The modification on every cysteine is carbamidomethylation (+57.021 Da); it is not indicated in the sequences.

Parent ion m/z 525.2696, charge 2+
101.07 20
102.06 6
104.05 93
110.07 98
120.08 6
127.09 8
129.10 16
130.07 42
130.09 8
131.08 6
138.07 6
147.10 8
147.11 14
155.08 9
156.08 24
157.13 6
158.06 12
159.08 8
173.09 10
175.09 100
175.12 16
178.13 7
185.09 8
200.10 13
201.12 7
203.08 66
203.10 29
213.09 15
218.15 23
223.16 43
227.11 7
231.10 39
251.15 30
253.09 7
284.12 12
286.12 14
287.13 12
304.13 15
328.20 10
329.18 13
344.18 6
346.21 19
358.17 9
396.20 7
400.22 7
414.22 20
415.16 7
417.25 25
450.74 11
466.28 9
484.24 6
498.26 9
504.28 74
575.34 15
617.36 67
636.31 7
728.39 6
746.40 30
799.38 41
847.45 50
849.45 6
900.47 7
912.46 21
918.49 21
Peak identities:
mz,ion
147.11,y_1
218.15,y_2
346.21,y_3
417.25,y_4
504.28,y_5
617.36,y_6
746.40,y_7
847.45,y_8
918.49,y_9
203.08,b_2
304.13,b_3
129.10,y_1-H2O
130.09,y_1-NH3
201.12,y_2-NH3
328.20,y_3-H2O
329.18,y_3-NH3
400.22,y_4-NH3
728.39,y_7-H2O
900.47,y_9-H2O
450.74,y_9-H2O++
286.12,b_3-H2O
415.16,b_4-H2O
175.09,a_2
131.08,int. SA-CO
155.08,int. AT-H2O
159.08,int. SA
173.09,int. AT
200.10,int. AQ
203.10,int. TE-CO
213.09,int. TE-H2O
231.10,int. TE
287.13,int. SAQ
344.18,int. TEI
358.17,int. SAQA
101.07,Imm-Q
102.06,Imm-E
104.05,Imm-M
Candidate: MATEISAQAK (very strong, 99%)
PTMs: none
Formula: C43H76N12O16S
Cleavages seen: 9 of 9
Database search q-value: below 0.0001
Precursor neutral mass: 1048.525 Da
Residues whose order the peaks leave open: none

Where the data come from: Sample: Chlamydomonas reinhardtii. Sample details: strain: 21gr (CC-1690, mt+); genotype: wild type; material: cilia. The protein sample was treated with trypsin for digestion. Instrument used: Q Exactive HF. Fragmentation used: HCD.